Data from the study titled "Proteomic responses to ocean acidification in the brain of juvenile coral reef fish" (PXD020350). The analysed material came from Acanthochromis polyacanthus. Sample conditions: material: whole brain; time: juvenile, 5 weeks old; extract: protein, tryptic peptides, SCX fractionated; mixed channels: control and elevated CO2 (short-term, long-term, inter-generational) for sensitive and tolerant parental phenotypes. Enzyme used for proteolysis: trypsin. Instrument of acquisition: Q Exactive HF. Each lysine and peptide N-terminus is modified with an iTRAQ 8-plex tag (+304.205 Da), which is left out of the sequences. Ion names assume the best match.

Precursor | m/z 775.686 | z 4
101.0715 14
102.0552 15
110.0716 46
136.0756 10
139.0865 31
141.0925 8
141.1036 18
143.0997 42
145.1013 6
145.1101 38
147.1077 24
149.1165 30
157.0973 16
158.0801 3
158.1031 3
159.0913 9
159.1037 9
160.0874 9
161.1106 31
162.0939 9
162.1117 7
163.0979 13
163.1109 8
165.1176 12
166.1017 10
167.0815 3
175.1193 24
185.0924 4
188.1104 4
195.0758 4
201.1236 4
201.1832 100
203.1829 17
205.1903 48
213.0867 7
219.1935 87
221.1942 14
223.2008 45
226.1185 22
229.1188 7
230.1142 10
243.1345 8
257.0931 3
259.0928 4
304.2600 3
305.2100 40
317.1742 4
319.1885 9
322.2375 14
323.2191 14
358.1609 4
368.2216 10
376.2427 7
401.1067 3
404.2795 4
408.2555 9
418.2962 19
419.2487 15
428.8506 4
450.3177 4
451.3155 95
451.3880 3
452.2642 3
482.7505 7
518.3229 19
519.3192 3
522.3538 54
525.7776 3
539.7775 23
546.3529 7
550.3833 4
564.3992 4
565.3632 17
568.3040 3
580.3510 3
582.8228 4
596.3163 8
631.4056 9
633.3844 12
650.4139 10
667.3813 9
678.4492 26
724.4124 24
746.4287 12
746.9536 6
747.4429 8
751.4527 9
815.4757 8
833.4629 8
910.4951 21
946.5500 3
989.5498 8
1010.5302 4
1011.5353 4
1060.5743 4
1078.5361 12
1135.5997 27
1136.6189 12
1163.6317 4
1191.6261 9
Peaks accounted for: 101.0715 Imm-Q | 102.0552 Imm-E | 305.2100 tag ion | 419.2487 b1 | 451.3155 y1 | 518.3229 b2 | 522.3538 y2 | 631.4056 b3 | 633.3844 y3-NH3 | 650.4139 y3 | 746.4287 b4 | 746.9536 b8++ | 751.4527 y4 | 833.4629 b5 | 946.5500 b6 | 989.5498 b12++ | 1060.5743 b7
Proposed sequence: NVIDSLNKQLEDLEETQAK, probability 99%
PTMs: only the fixed ones; Chemical formula: C113[13C]21H227N34[15N]3O45; Matched intensity: 22%; Measured neutral mass: 3098.715 Da; Residues the ladder does not order: Q9-D12, L13-E15